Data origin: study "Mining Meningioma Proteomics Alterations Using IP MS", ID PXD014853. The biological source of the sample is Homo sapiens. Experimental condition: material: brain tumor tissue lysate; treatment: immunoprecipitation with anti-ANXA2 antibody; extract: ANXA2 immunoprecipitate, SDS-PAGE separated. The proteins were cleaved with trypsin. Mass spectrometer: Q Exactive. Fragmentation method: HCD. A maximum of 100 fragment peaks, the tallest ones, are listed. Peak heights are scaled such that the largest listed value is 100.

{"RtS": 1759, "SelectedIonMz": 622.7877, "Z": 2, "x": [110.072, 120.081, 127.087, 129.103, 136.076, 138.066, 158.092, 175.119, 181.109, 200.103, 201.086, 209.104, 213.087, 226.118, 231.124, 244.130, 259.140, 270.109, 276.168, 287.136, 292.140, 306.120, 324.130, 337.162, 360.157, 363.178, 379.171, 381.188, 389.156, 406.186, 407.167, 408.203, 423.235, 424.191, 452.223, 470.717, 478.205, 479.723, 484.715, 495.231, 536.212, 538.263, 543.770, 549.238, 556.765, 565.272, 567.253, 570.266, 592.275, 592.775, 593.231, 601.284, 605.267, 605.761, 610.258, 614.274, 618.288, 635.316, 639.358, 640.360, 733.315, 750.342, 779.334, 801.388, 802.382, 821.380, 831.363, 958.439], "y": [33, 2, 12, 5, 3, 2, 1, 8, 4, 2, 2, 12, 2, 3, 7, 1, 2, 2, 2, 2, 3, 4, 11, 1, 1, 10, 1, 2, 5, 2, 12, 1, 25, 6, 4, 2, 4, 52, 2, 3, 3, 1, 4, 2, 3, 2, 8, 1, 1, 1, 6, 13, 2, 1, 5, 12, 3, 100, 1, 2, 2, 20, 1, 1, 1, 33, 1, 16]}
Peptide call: [+43.0058]-DKHADPDFTR
Estimated confidence: 0.55
Alternative assignments: DK[+43.0058]HADPDFTR (confidence 0.35)
Species: Homo sapiens | Measured neutral mass: 1243.561 Da
Annotation for the first candidate: 175.119 -> y1, 276.168 -> y2, 423.235 -> y3, 538.263 -> y4, 635.316 -> y5, 750.342 -> y6, 821.380 -> y7, 958.439 -> y8, 479.723 -> y8(2+), 543.770 -> y9(2+), 287.136 -> b2, 424.191 -> b3, 495.231 -> b4, 610.258 -> b5, 158.092 -> y1-NH3, 618.288 -> y5-NH3, 733.315 -> y6-NH3, 470.717 -> y8-H2O(2+), 270.109 -> b2-NH3, 406.186 -> b3-H2O, 407.167 -> b3-NH3, 478.205 -> b4-NH3, 593.231 -> b5-NH3, 259.140 -> a2, 614.274 -> precursor-NH3(2+), 181.109 -> int. HA-CO, 209.104 -> int. HA, 213.087 -> int. DP, 324.130 -> int. HAD, 360.157 -> int. PDF, 452.223 -> int. KHAD, 110.072 -> imm H, 120.081 -> imm F